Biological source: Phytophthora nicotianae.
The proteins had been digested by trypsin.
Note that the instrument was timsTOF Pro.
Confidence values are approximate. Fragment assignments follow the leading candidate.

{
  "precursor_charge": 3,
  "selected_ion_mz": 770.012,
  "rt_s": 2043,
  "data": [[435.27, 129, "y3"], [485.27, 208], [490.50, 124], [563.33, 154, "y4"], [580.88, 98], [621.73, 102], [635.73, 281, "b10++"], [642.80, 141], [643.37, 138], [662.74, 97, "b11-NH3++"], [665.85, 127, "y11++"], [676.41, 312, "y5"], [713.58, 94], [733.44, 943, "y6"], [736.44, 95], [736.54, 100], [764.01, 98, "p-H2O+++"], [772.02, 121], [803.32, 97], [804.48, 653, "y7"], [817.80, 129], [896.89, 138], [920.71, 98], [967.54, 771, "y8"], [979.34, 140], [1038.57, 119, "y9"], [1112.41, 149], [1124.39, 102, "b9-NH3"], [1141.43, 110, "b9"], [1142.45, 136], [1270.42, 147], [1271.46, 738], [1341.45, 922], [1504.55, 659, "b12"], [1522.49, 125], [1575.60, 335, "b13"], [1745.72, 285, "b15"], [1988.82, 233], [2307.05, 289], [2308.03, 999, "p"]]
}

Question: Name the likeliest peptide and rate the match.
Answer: DC(+57.02)SEKNDEYEAYAGLQLFR [0.99]

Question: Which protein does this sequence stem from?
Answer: MARVEL domain-containing protein (L915_10788, W2GPH2), residues 183 to 201; the same sequence is also encoded elsewhere (other genes: 3).

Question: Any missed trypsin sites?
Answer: Count: 1. Location: after K5.

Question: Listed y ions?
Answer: y3, y4, y5, y6, y7, y8, y9 and y11.